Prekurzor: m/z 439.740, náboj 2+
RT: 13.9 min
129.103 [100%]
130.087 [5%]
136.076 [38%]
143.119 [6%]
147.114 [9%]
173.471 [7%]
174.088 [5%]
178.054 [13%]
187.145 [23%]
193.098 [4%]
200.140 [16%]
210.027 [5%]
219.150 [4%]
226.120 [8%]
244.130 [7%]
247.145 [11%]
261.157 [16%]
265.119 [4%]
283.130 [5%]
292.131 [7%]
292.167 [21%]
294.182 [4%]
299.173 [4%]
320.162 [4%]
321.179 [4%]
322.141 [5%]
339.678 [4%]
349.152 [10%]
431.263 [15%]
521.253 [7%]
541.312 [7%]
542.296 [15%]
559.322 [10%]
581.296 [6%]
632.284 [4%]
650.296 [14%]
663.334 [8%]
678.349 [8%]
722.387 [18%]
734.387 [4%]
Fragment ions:
147.11,y1
261.16,y2
431.26,y4
559.32,y5
722.39,y6
320.16,b2
130.09,y1-NH3
244.13,y2-NH3
542.30,y5-NH3
129.10,a1
292.17,a2
292.13,internal YQ
299.17,internal QGI
349.15,internal YQG
136.08,immonium Y
Leading candidate: [Carbamidomethyl]-VYQGINK [85%]
Modifications: carbamidomethylation on the N-terminus; Backbone bonds with an ion: 5 of 6; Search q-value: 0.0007; From protein: Putative hydroxylamine oxidoreductase hao (hao, Q1Q5N7); Taxon: Kuenenia stuttgartiensis

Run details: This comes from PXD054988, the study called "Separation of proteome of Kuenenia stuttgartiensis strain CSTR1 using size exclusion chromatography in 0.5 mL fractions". The biological source of the sample is Candidatus Kuenenia stuttgartensis. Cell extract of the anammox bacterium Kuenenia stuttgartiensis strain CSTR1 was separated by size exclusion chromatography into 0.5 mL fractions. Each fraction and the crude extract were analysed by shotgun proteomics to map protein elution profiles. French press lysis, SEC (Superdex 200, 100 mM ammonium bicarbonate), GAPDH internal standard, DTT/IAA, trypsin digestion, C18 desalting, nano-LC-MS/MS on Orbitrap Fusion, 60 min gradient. Experimental condition: run type: fraction series; strain: CSTR1; material: cell extract; extract: size exclusion fraction F3 (0.5 mL); fraction: F3. Cleaved with trypsin. Acquired on Orbitrap Fusion with HCD.